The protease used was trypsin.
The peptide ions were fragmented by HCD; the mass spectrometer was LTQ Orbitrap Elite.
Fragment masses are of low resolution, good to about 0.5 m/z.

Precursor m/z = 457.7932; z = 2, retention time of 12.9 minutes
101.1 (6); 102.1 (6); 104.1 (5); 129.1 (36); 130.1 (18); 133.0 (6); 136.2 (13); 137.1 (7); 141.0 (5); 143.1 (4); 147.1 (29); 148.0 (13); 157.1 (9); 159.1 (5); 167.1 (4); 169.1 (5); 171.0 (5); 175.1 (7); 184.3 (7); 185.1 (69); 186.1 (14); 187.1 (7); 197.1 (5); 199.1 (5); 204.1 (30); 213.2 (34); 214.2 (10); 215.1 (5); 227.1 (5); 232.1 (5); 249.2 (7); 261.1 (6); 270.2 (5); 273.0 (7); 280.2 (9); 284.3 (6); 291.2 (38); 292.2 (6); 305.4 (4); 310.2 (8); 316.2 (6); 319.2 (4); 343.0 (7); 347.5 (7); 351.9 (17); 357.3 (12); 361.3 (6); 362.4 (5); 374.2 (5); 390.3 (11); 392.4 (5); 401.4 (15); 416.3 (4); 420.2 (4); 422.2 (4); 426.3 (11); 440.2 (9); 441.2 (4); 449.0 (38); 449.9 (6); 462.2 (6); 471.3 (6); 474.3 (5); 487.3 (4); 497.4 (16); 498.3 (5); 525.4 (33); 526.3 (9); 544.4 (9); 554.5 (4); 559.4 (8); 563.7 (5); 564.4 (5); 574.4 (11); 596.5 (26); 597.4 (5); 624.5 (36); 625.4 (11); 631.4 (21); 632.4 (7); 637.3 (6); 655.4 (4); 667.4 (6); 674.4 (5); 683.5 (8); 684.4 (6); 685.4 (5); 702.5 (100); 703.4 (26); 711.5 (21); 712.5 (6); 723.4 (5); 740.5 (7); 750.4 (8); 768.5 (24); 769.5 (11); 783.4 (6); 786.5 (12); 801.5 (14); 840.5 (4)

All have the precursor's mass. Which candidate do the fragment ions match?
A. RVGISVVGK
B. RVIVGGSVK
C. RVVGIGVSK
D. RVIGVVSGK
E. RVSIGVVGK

RVIGVVSGK (D).

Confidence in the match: confident, 98%
Ion assignments: 291.2 -> y3; 449.0 -> parent-H2O++; 129.1 -> a1; 624.5 -> b6; 525.4 -> b5; 204.1 -> y2; 147.1 -> y1; 596.5 -> a6; 768.5 -> b8; 711.5 -> b7; 497.4 -> a5; 426.3 -> b4; 769.5 -> b8 M+1; 625.4 -> b6 M+1; 390.3 -> y4; 526.3 -> b5 M+1; 712.5 -> b7 M+1